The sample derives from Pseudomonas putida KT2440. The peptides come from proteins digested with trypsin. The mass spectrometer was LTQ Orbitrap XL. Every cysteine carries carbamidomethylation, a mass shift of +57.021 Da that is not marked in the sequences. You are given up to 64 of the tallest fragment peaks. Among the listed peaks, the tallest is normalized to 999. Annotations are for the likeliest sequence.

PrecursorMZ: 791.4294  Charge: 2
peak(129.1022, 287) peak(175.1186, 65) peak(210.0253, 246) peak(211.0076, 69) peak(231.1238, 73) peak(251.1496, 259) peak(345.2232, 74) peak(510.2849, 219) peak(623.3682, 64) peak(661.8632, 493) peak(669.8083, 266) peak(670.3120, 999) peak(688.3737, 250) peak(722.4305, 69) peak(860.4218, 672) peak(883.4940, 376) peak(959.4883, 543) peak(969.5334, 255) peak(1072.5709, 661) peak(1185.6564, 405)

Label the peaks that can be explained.
175.12 → y1 +R
688.37 → y7
860.42 → y9 +GD
959.49 → y10 +V
1072.57 → y11 +L
1185.66 → y12 +L
661.86 → y13++ +H
510.28 → b4
623.37 → b5 +L
722.43 → b6 +V
251.15 → HL internal

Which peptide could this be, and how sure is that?
MKHLLVGDIGGTNAR
How sure: 0.99

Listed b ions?
b4, b5 and b6.